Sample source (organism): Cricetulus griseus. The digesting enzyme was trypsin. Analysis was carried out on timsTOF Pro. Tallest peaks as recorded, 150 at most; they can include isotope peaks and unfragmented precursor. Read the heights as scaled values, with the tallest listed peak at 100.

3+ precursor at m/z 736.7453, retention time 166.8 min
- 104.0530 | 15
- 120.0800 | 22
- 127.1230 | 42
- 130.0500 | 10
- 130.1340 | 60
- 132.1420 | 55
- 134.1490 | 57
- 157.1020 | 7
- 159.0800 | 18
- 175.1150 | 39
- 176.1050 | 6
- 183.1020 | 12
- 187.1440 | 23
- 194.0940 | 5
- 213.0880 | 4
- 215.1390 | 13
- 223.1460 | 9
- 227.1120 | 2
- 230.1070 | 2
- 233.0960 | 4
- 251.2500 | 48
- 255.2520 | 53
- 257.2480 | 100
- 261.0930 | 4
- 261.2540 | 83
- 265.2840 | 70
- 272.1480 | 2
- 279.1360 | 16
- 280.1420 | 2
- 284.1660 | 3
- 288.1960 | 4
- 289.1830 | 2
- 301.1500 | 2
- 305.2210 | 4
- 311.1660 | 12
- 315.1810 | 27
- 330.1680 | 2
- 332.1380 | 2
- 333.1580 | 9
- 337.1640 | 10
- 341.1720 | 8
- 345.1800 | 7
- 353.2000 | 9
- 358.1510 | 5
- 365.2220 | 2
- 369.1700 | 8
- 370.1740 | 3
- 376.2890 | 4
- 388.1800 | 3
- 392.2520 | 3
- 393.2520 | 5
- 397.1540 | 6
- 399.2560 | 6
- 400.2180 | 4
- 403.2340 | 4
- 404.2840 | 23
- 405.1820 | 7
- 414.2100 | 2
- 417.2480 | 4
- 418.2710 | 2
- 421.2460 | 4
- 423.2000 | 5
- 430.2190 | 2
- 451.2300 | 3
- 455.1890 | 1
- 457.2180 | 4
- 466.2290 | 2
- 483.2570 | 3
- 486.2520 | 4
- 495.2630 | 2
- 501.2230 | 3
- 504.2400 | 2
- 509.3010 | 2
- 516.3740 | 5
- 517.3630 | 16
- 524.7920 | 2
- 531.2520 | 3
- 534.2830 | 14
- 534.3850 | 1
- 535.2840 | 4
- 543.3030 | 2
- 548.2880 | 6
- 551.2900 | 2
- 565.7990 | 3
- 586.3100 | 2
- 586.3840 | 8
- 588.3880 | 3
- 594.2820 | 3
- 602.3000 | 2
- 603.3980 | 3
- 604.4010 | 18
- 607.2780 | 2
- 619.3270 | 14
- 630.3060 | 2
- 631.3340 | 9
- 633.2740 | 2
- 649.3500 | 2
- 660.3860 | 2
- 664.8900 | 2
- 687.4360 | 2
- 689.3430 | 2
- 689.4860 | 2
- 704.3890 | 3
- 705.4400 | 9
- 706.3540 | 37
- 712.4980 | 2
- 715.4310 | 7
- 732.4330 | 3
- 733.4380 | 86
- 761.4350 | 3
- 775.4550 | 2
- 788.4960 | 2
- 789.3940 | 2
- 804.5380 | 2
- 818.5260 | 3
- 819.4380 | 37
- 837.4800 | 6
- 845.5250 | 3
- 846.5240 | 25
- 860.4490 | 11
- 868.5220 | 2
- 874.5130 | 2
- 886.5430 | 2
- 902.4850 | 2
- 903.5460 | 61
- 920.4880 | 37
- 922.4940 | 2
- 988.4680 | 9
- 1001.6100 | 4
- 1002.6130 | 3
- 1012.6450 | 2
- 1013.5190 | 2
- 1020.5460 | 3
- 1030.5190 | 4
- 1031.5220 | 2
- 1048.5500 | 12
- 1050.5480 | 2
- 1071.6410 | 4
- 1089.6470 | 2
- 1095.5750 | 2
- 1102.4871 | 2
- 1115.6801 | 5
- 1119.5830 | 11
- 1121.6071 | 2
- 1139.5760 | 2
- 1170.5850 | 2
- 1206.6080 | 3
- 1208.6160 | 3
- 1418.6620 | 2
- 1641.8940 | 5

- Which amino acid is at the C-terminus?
  The residue is arginine (R).

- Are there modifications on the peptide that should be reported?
  Yes. Mods: a TMTpro tag on the N-terminus.

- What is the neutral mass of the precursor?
  2207.214 Da = 3 × (m/z − 1.00728).

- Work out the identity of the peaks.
  - 417.2480: y3
- 548.2880: y4
- 619.3270: y5
- 706.3540: y6
- 819.4380: y7
- 920.4880: y8
- 1048.5500: y9
- 1119.5830: y10
- 1206.6080: y11
- 404.2840: b1
- 517.3630: b2
- 604.4010: b3
- 733.4380: b4
- 846.5240: b5
- 903.5460: b6
- 1089.6470: b8
- 400.2180: y3-NH3
- 531.2520: y4-NH3
- 602.3000: y5-NH3
- 902.4850: y8-H2O
- 1030.5190: y9-H2O
- 551.2900: y10-H2O²⁺
- 586.3840: b3-H2O
- 715.4310: b4-H2O
- 1071.6410: b8-H2O
- 376.2890: a1
- 818.5260: a5
- 301.1500: int AQT
- 330.1680: int LSE
- 388.1800: int SAQT
- 104.0530: imm(M)
- 127.1230: reporter
- 130.1340: reporter
- 132.1420: reporter
- 134.1490: reporter
- 1031.5220: y9-H2O isotope

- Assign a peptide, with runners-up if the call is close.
    [TMTpro]-VLSELGVSAQTLSAMEIR	very strong